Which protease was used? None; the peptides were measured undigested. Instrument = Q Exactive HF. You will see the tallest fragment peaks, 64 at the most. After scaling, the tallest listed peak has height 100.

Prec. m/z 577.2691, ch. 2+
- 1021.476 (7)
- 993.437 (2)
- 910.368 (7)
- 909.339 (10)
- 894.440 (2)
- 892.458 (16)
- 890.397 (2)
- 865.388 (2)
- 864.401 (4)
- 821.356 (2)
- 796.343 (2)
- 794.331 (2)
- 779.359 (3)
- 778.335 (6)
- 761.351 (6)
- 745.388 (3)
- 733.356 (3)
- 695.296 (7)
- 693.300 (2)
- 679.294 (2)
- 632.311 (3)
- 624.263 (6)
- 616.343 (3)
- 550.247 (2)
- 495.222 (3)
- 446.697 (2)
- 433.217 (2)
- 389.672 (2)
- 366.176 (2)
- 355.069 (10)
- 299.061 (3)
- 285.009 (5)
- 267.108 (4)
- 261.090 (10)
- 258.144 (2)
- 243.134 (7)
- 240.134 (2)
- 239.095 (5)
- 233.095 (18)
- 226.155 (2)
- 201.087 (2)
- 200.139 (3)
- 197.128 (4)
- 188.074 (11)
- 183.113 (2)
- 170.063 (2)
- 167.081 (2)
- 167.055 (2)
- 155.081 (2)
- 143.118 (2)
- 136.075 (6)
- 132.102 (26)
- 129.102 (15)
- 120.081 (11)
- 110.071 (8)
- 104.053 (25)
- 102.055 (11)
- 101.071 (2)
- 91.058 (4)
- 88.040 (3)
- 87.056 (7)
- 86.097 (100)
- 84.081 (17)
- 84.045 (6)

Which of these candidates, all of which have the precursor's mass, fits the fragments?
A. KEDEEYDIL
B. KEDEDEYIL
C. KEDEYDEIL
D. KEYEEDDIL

Option D. Ion matches (b and y): 4 for A, 3 for B, 3 for C and 6 for D.

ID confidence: 0.99
Interpreted peaks: {"Imm-E-H2O": 84.05, "Imm-K-NH3": 84.08, "Imm-L/I": 86.10, "Imm-D": 88.04, "Imm-E": 102.06, "y(1)": 132.10, "Imm-Y": 136.08, "b(2)-H2O": 240.13, "b(2)": 258.14, "b(4)": 550.25, "b(5)": 679.29, "b(6)": 794.33, "b(7)": 909.34}